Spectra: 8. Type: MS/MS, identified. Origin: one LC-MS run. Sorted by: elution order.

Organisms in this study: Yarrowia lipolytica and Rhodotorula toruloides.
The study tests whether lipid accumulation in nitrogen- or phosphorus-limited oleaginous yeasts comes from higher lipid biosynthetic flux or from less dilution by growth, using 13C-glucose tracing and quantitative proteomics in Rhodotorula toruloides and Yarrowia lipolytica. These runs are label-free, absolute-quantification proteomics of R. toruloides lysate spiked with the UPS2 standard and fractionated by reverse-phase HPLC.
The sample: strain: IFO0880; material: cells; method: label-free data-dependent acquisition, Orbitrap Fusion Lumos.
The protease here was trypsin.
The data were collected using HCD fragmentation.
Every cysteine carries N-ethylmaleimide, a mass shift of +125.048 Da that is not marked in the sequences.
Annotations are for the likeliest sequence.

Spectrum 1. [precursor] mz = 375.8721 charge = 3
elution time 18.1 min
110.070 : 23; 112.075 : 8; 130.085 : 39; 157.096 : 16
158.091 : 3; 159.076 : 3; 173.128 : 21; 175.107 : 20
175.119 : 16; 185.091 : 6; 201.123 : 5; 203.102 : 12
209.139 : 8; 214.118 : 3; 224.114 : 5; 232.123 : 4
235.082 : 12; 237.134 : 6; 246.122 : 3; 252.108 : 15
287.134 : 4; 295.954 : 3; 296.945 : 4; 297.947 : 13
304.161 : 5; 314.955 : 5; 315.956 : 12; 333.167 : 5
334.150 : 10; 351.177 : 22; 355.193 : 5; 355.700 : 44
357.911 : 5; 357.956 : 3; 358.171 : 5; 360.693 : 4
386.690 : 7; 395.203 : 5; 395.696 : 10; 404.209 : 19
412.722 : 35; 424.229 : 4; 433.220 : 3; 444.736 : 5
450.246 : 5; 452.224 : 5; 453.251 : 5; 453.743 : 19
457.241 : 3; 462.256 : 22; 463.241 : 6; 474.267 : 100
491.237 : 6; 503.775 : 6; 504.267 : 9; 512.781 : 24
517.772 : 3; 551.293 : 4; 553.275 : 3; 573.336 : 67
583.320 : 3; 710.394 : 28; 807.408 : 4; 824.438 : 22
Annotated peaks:
  474.27 y4
  573.34 y5
  355.70 y6++
  412.72 y7++
  710.39 y6
  512.78 y9++
  110.07 imm(H)
  824.44 y7
  351.18 internal-VNH
  462.26 y8++
  173.13 internal-TV-CO
  175.11 a2
  404.21 y7-NH3++
  453.74 y8-NH3++
  175.12 y1
  252.11 internal-NH
  203.10 b2
  504.27 y9-NH3++
  209.14 internal-HV-CO
  237.13 internal-HV
  503.78 y9-H2O++
  185.09 b2-H2O
  450.25 internal-VNHV
  452.22 internal-TVNH
  358.17 y3-NH3
  304.16 y2
  201.12 internal-TV
  453.25 y8-H2O++
  224.11 internal-NH-CO
  287.13 y2-NH3
  807.41 y7-NH3
  553.28 b5
  158.09 y1-NH3
  214.12 internal-VN
  457.24 y4-NH3
Top hit: TTVNHVVAER [0.99]
Elemental formula: C47H80N16O16
Share of listed intensity explained: 74%
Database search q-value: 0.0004
Precursor neutral mass: 1124.594 Da

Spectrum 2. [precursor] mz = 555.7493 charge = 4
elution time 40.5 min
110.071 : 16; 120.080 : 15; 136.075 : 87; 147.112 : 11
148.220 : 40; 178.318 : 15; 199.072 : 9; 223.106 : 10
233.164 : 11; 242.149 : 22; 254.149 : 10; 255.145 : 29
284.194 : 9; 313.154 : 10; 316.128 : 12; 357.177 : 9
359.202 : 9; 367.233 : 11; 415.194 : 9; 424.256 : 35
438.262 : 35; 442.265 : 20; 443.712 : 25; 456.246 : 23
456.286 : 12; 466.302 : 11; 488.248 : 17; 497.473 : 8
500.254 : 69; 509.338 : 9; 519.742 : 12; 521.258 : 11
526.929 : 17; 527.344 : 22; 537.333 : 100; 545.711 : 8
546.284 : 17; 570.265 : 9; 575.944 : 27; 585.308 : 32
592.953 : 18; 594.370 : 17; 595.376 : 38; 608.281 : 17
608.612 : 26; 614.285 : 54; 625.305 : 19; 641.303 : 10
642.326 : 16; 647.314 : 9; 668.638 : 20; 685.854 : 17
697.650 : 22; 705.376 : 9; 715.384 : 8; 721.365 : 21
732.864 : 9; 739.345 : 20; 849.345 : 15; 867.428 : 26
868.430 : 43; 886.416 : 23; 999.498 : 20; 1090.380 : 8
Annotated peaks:
  136.08 imm(Y)
  500.25 y8++
  614.29 y16+++
  585.31 y10++
  255.15 y2-NH3
  575.94 y15+++
  443.71 y7++
  886.42 y7
  697.65 y18+++
  721.37 y13++
  668.64 y17+++
  999.50 y8
  739.35 y6
  625.31 y5
  685.85 y12++
  608.28 y5-NH3
  488.25 y4
  526.93 y14+++
  642.33 y11++
  110.07 imm(H)
  120.08 imm(F)
  313.15 y5++
  359.20 y3
  284.19 internal-GIL
  199.07 b2-H2O
  1090.38 b10-H2O
Top hit: ESYDM(ox)HASNGILFNHESPR [0.99]
Elemental formula: C94H138N28O33S
Share of listed intensity explained: 47%
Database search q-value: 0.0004
Precursor neutral mass: 2218.968 Da

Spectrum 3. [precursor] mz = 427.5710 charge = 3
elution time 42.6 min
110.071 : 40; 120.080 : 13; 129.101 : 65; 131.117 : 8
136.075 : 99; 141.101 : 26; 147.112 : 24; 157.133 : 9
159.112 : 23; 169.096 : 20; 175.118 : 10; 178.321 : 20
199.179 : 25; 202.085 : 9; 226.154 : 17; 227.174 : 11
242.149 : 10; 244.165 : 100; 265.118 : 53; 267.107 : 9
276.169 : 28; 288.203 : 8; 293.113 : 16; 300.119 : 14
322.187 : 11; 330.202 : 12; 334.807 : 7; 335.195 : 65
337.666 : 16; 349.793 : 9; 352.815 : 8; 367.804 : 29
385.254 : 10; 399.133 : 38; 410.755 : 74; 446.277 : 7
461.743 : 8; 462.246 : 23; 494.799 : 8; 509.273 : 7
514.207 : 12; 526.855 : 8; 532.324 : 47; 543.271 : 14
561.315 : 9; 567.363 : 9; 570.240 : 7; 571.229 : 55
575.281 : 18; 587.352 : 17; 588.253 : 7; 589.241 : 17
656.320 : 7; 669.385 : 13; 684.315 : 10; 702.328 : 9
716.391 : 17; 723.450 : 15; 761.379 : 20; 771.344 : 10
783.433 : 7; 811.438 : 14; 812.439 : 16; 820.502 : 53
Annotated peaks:
  136.08 imm(Y)
  410.76 y8++
  129.10 y1-H2O
  820.50 y8
  265.12 a2
  110.07 imm(H)
  147.11 y1
  462.25 internal-PGVAH
  293.11 b2
  723.45 y7
  330.20 y10+++
  561.32 internal-PGVAHV
  567.36 y5
  494.80 y10++
  446.28 y9++
Top hit: YEPAPGVAHVLK [0.99]
Elemental formula: C60H93N15O16
Share of listed intensity explained: 36%
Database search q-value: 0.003
Precursor neutral mass: 1279.691 Da

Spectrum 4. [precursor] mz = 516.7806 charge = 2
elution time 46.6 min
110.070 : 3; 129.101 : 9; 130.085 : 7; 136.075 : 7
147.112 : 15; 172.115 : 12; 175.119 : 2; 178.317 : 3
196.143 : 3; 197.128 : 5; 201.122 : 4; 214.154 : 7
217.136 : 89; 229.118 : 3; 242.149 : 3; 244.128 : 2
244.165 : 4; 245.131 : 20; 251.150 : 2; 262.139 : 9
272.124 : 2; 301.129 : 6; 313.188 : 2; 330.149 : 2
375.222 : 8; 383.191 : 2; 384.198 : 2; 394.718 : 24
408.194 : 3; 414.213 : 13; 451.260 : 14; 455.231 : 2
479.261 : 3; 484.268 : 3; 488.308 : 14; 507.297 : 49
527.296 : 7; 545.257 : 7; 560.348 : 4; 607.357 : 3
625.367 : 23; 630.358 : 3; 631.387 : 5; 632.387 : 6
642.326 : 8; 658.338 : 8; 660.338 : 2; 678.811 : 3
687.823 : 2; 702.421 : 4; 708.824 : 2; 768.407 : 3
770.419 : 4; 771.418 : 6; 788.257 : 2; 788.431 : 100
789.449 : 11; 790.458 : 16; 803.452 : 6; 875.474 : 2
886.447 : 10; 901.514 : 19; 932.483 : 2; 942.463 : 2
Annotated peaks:
  788.43 y6
  217.14 a2
  394.72 y6++
  625.37 y5
  245.13 b2
  901.51 y7
  147.11 y1
  488.31 y4
  451.26 y7++
  414.21 internal-IYH
  886.45 b7
  262.14 y2
  129.10 y1-H2O
  658.34 b5
  375.22 y3
  136.08 imm(Y)
  527.30 internal-IYHL
  545.26 b4
  130.09 y1-NH3
  301.13 internal-YH
  771.42 b6
  201.12 internal-LD-CO
  770.42 y6-H2O
  479.26 internal-HLLD
  229.12 internal-LD
  110.07 imm(H)
  408.19 b3
  607.36 y5-H2O
  313.19 y5++
  251.15 internal-HL
  244.13 y2-H2O
Top hit: MIYHLLDK [0.99]
Elemental formula: C48H77N11O12S
Share of listed intensity explained: 71%
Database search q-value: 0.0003
Precursor neutral mass: 1031.547 Da

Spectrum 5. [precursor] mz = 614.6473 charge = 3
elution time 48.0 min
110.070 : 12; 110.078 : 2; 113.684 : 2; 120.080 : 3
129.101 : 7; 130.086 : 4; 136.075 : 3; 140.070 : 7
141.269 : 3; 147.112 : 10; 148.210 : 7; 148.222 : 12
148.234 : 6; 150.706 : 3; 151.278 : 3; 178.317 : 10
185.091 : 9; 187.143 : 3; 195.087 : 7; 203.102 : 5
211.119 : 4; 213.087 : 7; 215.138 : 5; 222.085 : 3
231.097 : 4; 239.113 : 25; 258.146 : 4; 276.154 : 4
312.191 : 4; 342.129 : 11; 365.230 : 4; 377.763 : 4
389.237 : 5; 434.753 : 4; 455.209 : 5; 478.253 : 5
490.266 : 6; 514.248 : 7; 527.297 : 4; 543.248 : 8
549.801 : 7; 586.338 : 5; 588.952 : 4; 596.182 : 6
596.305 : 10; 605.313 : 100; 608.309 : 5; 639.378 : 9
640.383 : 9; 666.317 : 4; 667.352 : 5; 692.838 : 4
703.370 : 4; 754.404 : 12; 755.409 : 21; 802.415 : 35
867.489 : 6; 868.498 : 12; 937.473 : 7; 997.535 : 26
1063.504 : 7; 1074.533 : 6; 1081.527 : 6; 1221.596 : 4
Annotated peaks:
  802.42 y15++
  239.11 b2
  110.07 imm(H)
  147.11 y1
  937.47 y9
  129.10 y1-H2O
  1074.53 y10
  667.35 internal-PTIAFH
  130.09 y1-NH3
  1221.60 y11
  666.32 y6
  312.19 internal-PTI
  211.12 a2
  703.37 y13++
  120.08 imm(F)
Top hit: THPTIAFHASINNSFGK [0.90]
Elemental formula: C83H124N24O24
Share of listed intensity explained: 24%
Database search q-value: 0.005
Precursor neutral mass: 1840.920 Da
Probable co-eluting peptide: ETELDLHLEK (2+, m/z 613.82): b2 231.10, y2 276.15, y3 389.24, y5 639.38, y6 754.40, y7 867.49

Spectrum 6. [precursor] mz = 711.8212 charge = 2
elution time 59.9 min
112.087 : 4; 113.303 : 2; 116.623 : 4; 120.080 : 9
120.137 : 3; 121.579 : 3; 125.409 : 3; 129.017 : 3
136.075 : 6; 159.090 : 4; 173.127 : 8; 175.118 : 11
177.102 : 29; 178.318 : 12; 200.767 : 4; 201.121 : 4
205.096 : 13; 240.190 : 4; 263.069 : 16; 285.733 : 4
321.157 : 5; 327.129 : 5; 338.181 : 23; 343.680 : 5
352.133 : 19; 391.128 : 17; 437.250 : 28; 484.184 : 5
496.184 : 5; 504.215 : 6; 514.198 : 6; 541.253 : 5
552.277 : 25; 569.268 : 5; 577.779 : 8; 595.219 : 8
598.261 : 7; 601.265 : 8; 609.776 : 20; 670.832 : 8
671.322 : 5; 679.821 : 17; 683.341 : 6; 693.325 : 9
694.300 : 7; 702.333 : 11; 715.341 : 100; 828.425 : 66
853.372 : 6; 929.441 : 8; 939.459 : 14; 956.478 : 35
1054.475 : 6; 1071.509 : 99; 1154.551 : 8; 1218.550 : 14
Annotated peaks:
  715.34 y5
  1071.51 y8
  828.43 y6
  956.48 y7
  177.10 a2
  437.25 y3
  552.28 y4
  338.18 y2
  609.78 y9++
  352.13 b3
  391.13 internal-M(ox)DQ
  679.82 precursor-CH4SO++
  263.07 internal-M(ox)D
  939.46 y7-NH3
  1218.55 y9
  205.10 b2
  175.12 y1
  120.08 imm(F)
  1154.55 y9-CH4SO
  601.27 y9-NH3++
  577.78 y9-CH4SO++
  595.22 b5
  504.22 internal-M(ox)DQI
  1054.48 y8-NH3
  136.08 imm(Y)
  321.16 y2-NH3
  112.09 imm(R-NH3)
Top hit: GFM(ox)DQIYDVYR [0.99]
Elemental formula: C64H91N15O20S
Share of listed intensity explained: 79%
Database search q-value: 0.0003
Precursor neutral mass: 1421.628 Da

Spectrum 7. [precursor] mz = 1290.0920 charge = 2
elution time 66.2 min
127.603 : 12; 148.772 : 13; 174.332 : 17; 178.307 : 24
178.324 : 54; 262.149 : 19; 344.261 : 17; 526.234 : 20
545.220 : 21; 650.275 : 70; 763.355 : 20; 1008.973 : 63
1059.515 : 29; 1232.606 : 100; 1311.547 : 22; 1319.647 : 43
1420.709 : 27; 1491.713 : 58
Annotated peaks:
  1232.61 y12
  650.28 y6
  1008.97 y19++
  1491.71 y15
  1319.65 y13
  1059.52 y20++
  1420.71 y14
  545.22 b6-H2O
  526.23 internal-PTCV
  763.36 y7
  262.15 y2
Top hit: ESSSATPTCVATSPSLTAIGTDDSR [0.90]
Elemental formula: C104H171N29O45S
Share of listed intensity explained: 75%
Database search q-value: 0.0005
Precursor neutral mass: 2578.169 Da

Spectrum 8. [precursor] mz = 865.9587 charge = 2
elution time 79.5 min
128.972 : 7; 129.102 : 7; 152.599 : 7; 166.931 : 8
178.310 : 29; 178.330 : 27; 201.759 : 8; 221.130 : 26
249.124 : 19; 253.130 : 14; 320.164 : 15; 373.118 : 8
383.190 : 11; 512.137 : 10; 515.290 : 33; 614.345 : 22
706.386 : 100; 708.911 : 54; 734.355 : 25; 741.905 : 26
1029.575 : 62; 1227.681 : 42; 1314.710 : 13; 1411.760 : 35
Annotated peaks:
  706.39 y13++
  1029.58 y9
  1227.68 y11
  1411.76 y13
  515.29 y9++
  221.13 a2
  741.91 y14++
  614.35 y11++
  249.12 b2
  320.16 b3
  1314.71 y12
Top hit: TFAPSPTPAESFPLLR [0.90]
Elemental formula: C81H123N19O23
Share of listed intensity explained: 64%
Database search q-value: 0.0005
Precursor neutral mass: 1729.903 Da